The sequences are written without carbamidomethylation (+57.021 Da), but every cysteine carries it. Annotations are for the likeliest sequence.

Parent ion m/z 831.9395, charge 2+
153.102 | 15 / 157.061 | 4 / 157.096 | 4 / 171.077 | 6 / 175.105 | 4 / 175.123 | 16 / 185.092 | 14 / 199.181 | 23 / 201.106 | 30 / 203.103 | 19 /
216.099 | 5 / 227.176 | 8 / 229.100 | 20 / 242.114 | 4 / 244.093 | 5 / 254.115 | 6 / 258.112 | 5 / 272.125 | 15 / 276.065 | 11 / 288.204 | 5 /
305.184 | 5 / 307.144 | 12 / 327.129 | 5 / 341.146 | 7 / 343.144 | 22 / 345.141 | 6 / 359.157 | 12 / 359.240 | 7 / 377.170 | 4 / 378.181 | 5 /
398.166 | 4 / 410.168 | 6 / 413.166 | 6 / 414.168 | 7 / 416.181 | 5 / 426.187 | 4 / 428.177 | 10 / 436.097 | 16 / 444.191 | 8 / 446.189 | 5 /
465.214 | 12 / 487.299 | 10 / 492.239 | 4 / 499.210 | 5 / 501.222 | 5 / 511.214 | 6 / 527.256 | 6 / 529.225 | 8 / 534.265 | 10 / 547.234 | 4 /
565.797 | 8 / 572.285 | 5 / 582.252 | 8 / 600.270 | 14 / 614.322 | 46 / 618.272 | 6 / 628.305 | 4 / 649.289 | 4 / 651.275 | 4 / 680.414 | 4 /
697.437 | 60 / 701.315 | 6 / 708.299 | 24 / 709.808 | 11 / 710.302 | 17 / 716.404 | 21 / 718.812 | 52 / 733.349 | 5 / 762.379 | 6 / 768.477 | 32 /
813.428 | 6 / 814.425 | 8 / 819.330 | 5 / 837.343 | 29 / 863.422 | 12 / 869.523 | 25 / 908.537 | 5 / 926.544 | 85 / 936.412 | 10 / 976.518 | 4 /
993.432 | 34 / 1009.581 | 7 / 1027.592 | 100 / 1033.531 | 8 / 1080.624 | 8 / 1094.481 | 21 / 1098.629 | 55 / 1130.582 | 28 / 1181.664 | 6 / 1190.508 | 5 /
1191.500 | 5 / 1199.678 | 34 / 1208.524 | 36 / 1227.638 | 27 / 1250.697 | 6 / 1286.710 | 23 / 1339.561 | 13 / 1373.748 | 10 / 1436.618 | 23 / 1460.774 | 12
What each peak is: a2 = 175.105; b2-H2O = 185.092; b2 = 203.103; b3-H2O = 272.125; y2 = 288.204; b4-H2O = 359.157; y3 = 359.240; b4 = 377.170; b5-H2O = 446.189; y5 = 487.299; b6-H2O = 547.234; b7-H2O = 618.272; y7-NH3 = 680.414; y7 = 697.437; y8 = 768.477; y9 = 869.523; y10-H2O = 908.537; y10 = 926.544; y11-H2O = 1009.581; y11 = 1027.592; y12-H2O = 1080.624; y12 = 1098.629; y13-H2O = 1181.664; y13 = 1199.678; y14 = 1286.710; y15 = 1373.748; y16 = 1460.774
ID: TTSSSTATGTAPLGAALR
Confidence: high, 99%
Mods: none
Error: +3.6 ppm
Backbone bonds with an ion: 13 of 17
Stretches of unproven order: P12-L13, G14-A15, L17-R18
Another precursor seems to contribute: LLPMNTGVEGGESACK [z=2] - b2 = 227.176; y2 = 307.144; y3 = 378.181; y4 = 465.214; y6 = 651.275; y7 = 708.299; y8 = 837.343; y9 = 936.412; y10 = 993.432; y11 = 1094.481; y12 = 1208.524; y13 = 1339.561; y14 = 1436.618

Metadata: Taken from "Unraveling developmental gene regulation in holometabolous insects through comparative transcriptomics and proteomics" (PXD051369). Sample from Bombyx mori. Conditions of this sample: material: whole animal; time: pupa, day 3 post-pupation; stage: pupa. Enzymatic digestion was performed using trypsin. Fragment spectra were generated by HCD and measured on Orbitrap Exploris 480.